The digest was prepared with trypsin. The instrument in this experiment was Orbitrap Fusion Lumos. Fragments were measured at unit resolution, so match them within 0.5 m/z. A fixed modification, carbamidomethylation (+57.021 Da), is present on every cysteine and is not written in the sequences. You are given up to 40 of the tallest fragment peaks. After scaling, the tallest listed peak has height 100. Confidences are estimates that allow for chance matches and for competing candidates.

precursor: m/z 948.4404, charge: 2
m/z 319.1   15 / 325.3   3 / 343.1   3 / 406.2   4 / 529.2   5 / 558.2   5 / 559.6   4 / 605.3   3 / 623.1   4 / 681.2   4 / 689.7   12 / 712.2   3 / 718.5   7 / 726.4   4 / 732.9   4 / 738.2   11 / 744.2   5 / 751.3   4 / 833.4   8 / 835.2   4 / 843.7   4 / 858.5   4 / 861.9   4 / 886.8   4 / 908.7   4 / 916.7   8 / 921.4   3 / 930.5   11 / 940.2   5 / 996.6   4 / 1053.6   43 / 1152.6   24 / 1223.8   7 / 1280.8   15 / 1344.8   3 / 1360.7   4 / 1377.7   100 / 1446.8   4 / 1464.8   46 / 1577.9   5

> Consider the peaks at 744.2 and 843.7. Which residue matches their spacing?
The interval measures 99.5 and matches valine (V), residue mass 99.1.

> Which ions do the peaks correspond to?
319.1 = b3 | 605.3 = y5 | 689.7 = y13 2+ | 718.5 = y6 | 726.4 = b8-H2O | 732.9 = y14 2+ | 744.2 = b8 | 833.4 = y7 | 843.7 = b9 | 996.6 = y8 | 1053.6 = y9 | 1152.6 = y10 | 1223.8 = y11 | 1280.8 = y12 | 1360.7 = y13-NH3 | 1377.7 = y13 | 1446.8 = y14-H2O | 1464.8 = y14 | 1577.9 = y15

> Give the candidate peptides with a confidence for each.
TGCISPGAVGYDINCGVR, almost certain

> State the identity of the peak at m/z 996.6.
Assignment for m/z 996.6: y8, i.e. the last 8 residues (YDINCGVR), charge 1+.

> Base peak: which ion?
The ion y13 gives the peak at m/z 1377.7; it corresponds to the last 13 residues (PGAVGYDINCGVR), charge 1+.

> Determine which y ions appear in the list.
y5, y6, y7, y8, y9, y10, y11, y12, y13, y14 and y15.

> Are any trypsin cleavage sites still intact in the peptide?
The peptide contains none.